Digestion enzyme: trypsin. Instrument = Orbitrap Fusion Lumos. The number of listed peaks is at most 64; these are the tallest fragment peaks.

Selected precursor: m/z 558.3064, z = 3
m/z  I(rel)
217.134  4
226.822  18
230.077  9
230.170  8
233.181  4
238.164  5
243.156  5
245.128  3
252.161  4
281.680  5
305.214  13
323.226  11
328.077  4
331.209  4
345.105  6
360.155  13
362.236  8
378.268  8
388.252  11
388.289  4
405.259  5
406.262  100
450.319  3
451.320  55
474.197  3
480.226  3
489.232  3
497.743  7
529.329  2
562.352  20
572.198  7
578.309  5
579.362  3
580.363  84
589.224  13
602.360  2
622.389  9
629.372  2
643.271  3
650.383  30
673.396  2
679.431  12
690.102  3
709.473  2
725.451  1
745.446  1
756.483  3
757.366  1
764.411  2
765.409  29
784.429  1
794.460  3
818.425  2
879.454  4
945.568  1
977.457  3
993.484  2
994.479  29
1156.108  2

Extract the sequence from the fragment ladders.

The neutral mass of the precursor (m/z 558.3064, 3+) is 1671.897 Da.

From the C-terminus, the y series, with water plus one proton (19.018) as its origin:
y1 451.320: +432.302 = K(+304.21)
y2 580.363: +129.043 = E
y3 679.431: +99.068 = V
y4 794.460: +115.029 = D
Intact peptide (MH+) less the final y ion: 878.44 = unidentified residues

Beginning at a proton (1.007), read the b ions from the N-terminus:
b1 406.262: +405.255 = T with the terminal +304.21
b3 650.383: +244.121 = perhaps F + P, or L/I + M (order unknown)
b4 765.409: +115.026 = D
b5 879.454: +114.045 = N
b6 994.479: +115.025 = D
MH+ - H2O - last b ion: 660.42 = unidentified residues

Partial sequence: (tmtpro)-T[gap 244.121]DNDVEK(tmtpro).

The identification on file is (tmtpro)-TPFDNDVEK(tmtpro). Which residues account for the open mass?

The gap of 244.121 is PF, calculated 244.121.
The whole peptide comes to 1671.896 Da, against 1671.897 measured.

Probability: 0.99
Peak identities: 406.262 = b1; 580.363 = y2; 451.320 = y1; 650.383 = b3; 765.409 = b4; 994.479 = b6; 562.352 = y2-H2O; 589.224 = int. PFDND; 305.214 = cleaved tag; 360.155 = int. PFD; 679.431 = y3; 622.389 = a3; 230.077 = int. DN; 378.268 = a1; 345.105 = int. DND; 281.680 = y2-H2O²⁺; 879.454 = b5; 217.134 = int. PF-CO; 245.128 = int. PF; 977.457 = b6-NH3; 794.460 = y4; 474.197 = int. PFDN